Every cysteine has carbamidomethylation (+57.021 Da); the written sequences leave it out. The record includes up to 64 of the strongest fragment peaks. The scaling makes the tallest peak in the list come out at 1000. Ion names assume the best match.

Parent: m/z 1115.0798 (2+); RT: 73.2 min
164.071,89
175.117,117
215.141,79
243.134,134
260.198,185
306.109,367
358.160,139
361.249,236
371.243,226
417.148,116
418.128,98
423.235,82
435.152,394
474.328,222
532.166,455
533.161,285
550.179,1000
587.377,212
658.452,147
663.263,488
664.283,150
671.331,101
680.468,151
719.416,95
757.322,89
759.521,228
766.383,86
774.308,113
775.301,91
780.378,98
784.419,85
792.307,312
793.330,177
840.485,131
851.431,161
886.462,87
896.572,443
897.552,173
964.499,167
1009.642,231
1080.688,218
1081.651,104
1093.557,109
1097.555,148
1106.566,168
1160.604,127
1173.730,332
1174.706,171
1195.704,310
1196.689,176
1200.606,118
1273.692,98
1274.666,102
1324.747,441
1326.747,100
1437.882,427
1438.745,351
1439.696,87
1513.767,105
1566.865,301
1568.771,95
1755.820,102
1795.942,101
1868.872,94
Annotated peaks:
260.198: y2+ +LK
361.249: y3+ +T
474.328: y4+ +L
658.452: y6+ +AI
896.572: y8+ +HT
1009.642: y9+ +I
1080.688: y10+ +A
1195.704: y11+ +D
1324.747: y12+ +E
719.416: y13++ +L
1566.865: y14+ +E
840.485: y15++ +L
306.109: b2+ +(fo)-YN
435.152: b3+ +E
550.179: b4+ +D
663.263: b5+ +L
792.307: b6+ +E
1755.820: b15+
1868.872: b16+ +L
417.148: b3-H2O+
418.128: b3-NH3+
532.166: b4-H2O+
533.161: b4-NH3+
774.308: b6-H2O+
164.071: a1+
1106.566: precursor-NH3++
215.141: LT internal
243.134: LE internal
358.160: EDL internal
423.235: AIHT internal
Hits:
- (fo)-YNEDLELEDAIHTAILTLK [very likely]
Mods: formylation on the N-terminus
Share of listed intensity explained: 59%
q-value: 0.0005
Protein: Proteasome subunit alpha type-2 (PSMA2, P25787)
Residues: 178-196
Measured neutral mass: 2228.145 Da

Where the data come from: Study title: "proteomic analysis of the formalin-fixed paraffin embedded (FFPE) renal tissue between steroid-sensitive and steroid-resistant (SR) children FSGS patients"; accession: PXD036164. The sample was prepared from Homo sapiens. Sample details: material: kidney biopsy, formalin-fixed paraffin-embedded; clinical group: focal segmental glomerulosclerosis (children). The digest was prepared with trypsin. Fragmentation by HCD; spectra measured on Q Exactive HF.